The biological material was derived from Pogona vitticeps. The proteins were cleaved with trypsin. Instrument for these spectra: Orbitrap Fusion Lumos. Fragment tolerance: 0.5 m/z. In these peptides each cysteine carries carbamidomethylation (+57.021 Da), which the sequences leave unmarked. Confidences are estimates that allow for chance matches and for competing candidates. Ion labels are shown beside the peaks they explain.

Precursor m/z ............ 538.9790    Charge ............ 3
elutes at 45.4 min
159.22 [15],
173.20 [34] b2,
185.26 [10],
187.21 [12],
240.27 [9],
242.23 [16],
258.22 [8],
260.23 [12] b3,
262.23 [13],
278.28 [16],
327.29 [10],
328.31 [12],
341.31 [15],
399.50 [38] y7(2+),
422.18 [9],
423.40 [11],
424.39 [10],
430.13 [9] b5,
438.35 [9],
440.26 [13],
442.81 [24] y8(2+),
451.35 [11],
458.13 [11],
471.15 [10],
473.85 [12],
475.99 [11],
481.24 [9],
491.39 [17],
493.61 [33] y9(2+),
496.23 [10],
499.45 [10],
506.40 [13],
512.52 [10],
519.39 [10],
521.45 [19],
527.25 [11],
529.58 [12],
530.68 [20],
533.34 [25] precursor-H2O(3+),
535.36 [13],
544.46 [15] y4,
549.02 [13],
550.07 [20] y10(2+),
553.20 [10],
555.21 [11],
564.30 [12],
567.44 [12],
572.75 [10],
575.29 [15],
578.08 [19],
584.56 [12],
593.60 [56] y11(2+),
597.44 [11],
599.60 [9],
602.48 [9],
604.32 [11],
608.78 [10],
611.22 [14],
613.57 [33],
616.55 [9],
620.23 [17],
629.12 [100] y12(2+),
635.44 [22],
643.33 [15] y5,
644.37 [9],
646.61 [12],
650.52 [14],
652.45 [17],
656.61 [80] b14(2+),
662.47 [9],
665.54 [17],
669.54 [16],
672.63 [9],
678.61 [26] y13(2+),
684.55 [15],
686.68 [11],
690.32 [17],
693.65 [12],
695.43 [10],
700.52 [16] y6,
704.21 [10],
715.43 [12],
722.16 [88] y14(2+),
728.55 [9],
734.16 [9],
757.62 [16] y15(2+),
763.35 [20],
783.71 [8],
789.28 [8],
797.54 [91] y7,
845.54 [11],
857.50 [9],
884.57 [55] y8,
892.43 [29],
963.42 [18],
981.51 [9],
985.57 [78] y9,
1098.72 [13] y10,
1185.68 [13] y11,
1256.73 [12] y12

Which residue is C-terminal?
K, that is, lysine.

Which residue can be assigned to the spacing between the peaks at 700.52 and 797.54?
The distance between the peaks is 97.02, which fits the residue mass of proline (P), 97.05.

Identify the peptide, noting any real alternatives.
#1 TASVASITSPGVQLRK 0.99

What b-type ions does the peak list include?
b2, b3, b5 and b14.

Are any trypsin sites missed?
No cut occurred after R15, so the count is 1.

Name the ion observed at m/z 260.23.
The peak at m/z 260.23 belongs to b3, i.e. the first 3 residues (TAS), charge 1+.

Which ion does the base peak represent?
The ion y12(2+) accounts for m/z 629.12: the last 12 residues (ASITSPGVQLRK), charge 2+.